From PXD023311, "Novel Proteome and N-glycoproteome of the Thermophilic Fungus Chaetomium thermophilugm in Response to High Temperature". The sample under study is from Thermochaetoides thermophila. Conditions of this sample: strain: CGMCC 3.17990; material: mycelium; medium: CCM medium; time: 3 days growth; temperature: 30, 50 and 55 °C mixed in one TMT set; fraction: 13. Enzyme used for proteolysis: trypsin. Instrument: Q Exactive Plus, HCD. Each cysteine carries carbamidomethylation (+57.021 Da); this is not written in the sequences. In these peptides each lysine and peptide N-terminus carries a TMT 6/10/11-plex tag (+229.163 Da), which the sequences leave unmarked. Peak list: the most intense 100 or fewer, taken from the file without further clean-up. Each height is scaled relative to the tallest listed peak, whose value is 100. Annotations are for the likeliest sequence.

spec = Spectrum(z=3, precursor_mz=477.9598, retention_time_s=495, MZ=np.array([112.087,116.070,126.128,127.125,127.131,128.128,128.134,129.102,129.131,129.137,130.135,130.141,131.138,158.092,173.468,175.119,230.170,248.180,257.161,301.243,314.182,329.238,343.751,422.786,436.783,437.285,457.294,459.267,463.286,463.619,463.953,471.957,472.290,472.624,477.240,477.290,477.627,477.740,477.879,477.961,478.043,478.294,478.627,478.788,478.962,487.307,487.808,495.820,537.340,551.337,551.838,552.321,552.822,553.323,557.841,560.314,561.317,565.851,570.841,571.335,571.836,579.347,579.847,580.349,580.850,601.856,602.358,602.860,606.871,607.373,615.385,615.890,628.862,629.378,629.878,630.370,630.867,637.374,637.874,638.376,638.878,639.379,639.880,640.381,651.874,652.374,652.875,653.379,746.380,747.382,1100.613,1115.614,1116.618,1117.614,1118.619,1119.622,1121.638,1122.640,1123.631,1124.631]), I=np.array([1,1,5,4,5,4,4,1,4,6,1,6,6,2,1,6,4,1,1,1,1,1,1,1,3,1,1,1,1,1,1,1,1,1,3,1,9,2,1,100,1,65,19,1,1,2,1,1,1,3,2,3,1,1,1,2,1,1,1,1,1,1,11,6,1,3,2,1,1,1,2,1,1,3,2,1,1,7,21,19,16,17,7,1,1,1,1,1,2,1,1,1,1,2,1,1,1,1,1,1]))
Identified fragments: y1 +R 175.12, y4 +QGV 459.27, y5 +T 560.31, y7 +GE 746.38, y8^2 +K 552.32, b1 +V 329.24, b2^2 +K 343.75, b4^2 +GE 436.78, b5^2 +T 487.31, b6^2 +Q 551.34, b7^2 +G 579.85, b8^2 +V 629.38, y1-17 158.09, y2-17 257.16, y3-17 314.18, b7-18^2 570.84, b7-17^2 571.34, a1 301.24, parent-18^3 471.96, parent^3 477.96, imm. R-17 112.09, whole tag 230.17, tag reporter 126.13, tag reporter 127.13, tag reporter 127.13, tag reporter 128.13, tag reporter 128.13, tag reporter 129.13, tag reporter 129.14, tag reporter 130.14, tag reporter 130.14, tag reporter 131.14, b4^2 iso1 437.29, parent-18^3 iso1 472.29, parent-18^3 iso2 472.62, parent^3 iso1 478.29, parent^3 iso2 478.63, parent^3 iso3 478.96, b5^2 iso1 487.81, b6^2 iso1 551.84, y8^2 iso1 552.82, y8^2 iso2 553.32, y5 iso1 561.32, b7-17^2 iso1 571.84, b7^2 iso1 580.35, b7^2 iso2 580.85, b8^2 iso1 629.88, y7 iso1 747.38
Ranked matches:
- VKGETQGVR, very high
Mods: only the fixed ones | Theoretical neutral mass: 1430.8611 Da | Mass error: -2.5 ppm | Bond coverage: 7 of 8 | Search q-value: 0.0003 | Precursor neutral mass: 1430.858 Da | Order taken from the database: G3-E4